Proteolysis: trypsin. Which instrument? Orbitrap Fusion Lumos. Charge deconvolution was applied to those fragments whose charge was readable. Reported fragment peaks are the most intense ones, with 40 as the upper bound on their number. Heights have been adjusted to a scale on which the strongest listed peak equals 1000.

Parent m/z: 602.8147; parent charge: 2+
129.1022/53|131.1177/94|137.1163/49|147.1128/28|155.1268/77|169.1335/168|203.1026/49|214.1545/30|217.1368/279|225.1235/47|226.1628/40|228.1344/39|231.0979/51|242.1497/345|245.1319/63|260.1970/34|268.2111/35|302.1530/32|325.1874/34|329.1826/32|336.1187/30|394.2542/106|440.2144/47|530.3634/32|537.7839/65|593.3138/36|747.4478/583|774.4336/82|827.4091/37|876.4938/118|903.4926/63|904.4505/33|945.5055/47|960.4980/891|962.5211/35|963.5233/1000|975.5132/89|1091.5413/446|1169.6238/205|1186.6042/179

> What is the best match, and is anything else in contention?
LMGEDEK[+8.0142]PAAK[+8.0142] 0.99

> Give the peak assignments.
137.1163 [y1-18], 155.1268 [y1], 217.1368 [a2], 226.1628 [y2], 245.1319 [b2], 302.1530 [b3], 394.2542 [y4], 530.3634 [y5], 774.4336 [y7], 960.4980 [y9], 1091.5413 [y10]

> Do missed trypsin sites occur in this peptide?
Missed sites: 0.

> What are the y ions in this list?
y1, y2, y4, y5, y7, y9 and y10.

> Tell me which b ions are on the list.
b2 and b3.